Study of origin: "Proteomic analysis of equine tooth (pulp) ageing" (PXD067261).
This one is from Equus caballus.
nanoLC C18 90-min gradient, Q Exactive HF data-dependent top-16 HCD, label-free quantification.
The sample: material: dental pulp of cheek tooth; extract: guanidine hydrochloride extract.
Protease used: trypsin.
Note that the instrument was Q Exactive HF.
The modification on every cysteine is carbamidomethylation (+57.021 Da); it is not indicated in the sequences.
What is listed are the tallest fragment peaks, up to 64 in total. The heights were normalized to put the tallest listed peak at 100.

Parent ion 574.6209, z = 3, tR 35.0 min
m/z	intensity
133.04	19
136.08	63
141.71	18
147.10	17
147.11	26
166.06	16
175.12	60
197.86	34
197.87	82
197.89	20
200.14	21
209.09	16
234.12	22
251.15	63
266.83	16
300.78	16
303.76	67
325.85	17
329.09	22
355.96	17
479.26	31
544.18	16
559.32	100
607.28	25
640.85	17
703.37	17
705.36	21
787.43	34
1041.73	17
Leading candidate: IHIDPEAQDGSPVTSR
Match probability: 90%
Molecular formula: C72H116N22O27 | Calculated mass: 1720.8380 Da | Cleavages seen: 6 of 15 | Protein: PDZ and LIM domain 4 (PDLIM4, A0A3Q2H7C0) | Location: 102-117 | Protein's organism: Equus caballus | Neutral mass: 1720.841 Da | Order taken from the database: I1-H2, I3-D4, P5-E6, A7-D9, G10-S11, P12-S15
Fragment annotation:
y1: 175.12
y5: 559.32
y7: 703.37
b2: 251.15
b4: 479.26
b6: 705.36